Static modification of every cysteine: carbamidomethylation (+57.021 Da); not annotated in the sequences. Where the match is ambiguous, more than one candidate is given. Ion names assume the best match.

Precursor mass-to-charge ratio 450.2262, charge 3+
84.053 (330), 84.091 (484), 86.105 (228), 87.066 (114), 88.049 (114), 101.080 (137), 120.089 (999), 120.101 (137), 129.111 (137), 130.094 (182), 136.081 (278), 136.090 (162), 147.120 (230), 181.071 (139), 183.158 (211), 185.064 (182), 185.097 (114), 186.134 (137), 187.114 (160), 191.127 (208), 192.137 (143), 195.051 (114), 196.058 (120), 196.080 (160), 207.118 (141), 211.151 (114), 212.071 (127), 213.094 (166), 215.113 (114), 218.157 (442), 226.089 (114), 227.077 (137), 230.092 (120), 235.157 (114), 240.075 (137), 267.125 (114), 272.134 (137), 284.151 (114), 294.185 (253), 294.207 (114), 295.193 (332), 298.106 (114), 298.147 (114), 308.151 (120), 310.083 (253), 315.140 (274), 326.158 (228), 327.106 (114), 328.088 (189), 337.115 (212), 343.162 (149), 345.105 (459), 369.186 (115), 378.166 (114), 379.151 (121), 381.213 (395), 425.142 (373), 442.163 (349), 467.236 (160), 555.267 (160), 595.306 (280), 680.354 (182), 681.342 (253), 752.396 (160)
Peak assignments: 345.105 is b3, 381.213 is y3, 442.163 is b4, 595.306 is y5, 212.071 is b2-H2O
Putative peptide: DNDPIAQDVYAK
Confidence: 90%
Modifications: none
Calculated monoisotopic mass: 1347.6307 Da
Backbone bonds with an ion: 4 of 11
Protein match: Bifunctional DNA-directed RNA polymerase subunit beta-beta' (rpoBC, O25806)
Residues: 2449-2460
Species: Helicobacter pylori
Measured neutral mass: 1347.657 Da
Stretches of unproven order: D1-D3, I5-Q7, D8-V9, Y10-K12

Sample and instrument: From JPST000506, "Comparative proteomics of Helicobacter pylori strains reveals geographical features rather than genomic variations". Conditions of this sample: organism: Helicobacter pylori. Digestion: trypsin.